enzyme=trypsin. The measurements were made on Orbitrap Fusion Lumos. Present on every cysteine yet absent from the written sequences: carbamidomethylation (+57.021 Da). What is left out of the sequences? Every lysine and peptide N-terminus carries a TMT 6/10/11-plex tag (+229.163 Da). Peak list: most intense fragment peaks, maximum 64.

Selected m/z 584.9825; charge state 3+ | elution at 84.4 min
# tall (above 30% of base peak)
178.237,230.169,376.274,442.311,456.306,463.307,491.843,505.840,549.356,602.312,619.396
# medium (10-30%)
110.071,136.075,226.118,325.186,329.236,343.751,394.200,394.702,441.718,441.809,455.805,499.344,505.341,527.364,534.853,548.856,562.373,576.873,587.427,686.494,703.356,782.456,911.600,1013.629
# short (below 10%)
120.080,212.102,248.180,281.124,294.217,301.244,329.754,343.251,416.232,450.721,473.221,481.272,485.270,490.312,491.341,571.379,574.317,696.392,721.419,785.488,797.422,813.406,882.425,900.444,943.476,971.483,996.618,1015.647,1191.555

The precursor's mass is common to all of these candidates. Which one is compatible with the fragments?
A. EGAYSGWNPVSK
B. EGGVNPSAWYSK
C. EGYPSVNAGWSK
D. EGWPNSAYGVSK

It's D: EGWPNSAYGVSK. How many b and y ions does each candidate match? 5 for A, 3 for B, 3 for C and 11 for D.

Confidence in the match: near certain, 99%
Matched peaks:
m/z 376.27: y1
m/z 463.31: y2
m/z 562.37: y3
m/z 619.40: y4
m/z 782.46: y5
m/z 416.23: b2
m/z 602.31: b3
m/z 813.41: b5
m/z 900.44: b6
m/z 971.48: b7
m/z 1191.56: b9
m/z 882.43: b6-H2O
m/z 574.32: a3
m/z 943.48: a7
m/z 136.08: imm(Y)
m/z 230.17: intact tag